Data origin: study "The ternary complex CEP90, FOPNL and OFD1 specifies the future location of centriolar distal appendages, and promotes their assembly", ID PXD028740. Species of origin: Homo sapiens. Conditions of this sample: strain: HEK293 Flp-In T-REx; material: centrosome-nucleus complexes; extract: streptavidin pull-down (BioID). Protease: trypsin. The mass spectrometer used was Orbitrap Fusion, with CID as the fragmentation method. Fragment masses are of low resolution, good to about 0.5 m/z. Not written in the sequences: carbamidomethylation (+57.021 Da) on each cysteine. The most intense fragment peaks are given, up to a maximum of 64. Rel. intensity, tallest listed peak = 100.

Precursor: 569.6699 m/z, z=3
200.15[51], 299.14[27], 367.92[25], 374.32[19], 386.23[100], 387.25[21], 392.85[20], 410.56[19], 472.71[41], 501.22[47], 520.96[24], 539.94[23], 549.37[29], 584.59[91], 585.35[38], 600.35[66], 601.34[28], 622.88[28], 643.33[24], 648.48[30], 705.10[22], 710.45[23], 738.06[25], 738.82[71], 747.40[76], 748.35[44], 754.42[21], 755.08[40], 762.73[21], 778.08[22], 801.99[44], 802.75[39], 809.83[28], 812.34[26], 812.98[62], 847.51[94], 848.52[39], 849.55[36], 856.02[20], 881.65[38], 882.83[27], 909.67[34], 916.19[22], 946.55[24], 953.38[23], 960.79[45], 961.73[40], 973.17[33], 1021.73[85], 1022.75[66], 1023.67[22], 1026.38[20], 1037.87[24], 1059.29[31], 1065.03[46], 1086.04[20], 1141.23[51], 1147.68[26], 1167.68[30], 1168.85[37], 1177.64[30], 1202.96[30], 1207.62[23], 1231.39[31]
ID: AQVIKPPLIFVDPNR
Chance of being right: 0.99
Modifications: none; Mass error: -0.0 ppm; Intensity explained: 37%; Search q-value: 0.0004; Protein: Treacle protein (TCOF1, Q13428)
Assignments: 200.15 b2 | 299.14 b3 | 367.92 b7^2+ | 374.32 y6^2+ | 386.23 y3 | 387.25 y3 iso1 | 501.22 y4 | 584.59 y10^2+ | 600.35 y5 | 601.34 y5 iso1 | 648.48 y11^2+ | 705.10 y12^2+ | 747.40 y6 | 748.35 y6 iso1 | 754.42 y13^2+ | 847.51 b8 | 848.52 b8 iso1 | 960.79 b9 | 1167.68 y10